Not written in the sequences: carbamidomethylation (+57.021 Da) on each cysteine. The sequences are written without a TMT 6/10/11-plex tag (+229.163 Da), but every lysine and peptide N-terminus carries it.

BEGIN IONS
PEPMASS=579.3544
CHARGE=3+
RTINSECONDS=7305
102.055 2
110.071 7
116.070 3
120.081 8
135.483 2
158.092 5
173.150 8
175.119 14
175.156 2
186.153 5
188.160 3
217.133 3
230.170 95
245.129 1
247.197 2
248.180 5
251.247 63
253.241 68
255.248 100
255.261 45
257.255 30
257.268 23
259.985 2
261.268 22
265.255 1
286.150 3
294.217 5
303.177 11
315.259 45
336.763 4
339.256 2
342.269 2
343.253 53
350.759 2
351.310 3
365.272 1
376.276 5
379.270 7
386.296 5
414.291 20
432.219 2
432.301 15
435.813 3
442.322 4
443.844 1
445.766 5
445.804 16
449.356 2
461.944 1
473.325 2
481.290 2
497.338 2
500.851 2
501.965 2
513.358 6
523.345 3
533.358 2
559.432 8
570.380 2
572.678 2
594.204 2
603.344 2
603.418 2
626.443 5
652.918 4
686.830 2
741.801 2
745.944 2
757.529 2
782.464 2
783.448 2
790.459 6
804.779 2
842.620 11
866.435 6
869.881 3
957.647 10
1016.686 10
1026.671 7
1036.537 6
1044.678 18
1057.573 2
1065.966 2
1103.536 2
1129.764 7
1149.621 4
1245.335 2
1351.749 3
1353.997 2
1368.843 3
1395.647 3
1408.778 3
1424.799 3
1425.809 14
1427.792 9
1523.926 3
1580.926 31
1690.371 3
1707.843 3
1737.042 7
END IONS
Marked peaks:
230.170 → intact tag
1044.678 → b6
175.119 → y1
303.177 → y3
957.647 → b5
1016.686 → a6
120.081 → Imm-F
559.432 → a1
1026.671 → b6-H2O
379.270 → b3^2
1036.537 → y10
866.435 → y8
294.217 → b1^2
158.092 → y1-NH3
1149.621 → y11
652.918 → b8^2
286.150 → y3-NH3
435.813 → b4^2
745.944 → b10^2
432.219 → y4
102.055 → Imm-E
757.529 → b3
570.380 → b7-H2O^2
350.759 → b2^2
Leading candidate: KLGLSSLFEGAR - probable, 90%
Elemental formula: C73[13C]8H136N18[15N]2O21 | Calculated monoisotopic mass: 1735.0398 Da | Mass error: +0.9 ppm | Explained intensity: 24% | From protein: Factor XIIa inhibitor-like (A0A3Q2CRW5) | Taxon: Cyprinodon variegatus | Order taken from the database: L7-F8

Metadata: Sample source (organism): Cyprinodon variegatus. Sample conditions: run type: fraction series; material: liver; sex: male; TMT mix: 5 ethinyl estradiol 100 ng/L pools and 5 solvent control (DMSO) pools; time: 7 days exposure. The sample was digested using trypsin. Tandem mass spectra were obtained on LTQ Orbitrap Elite.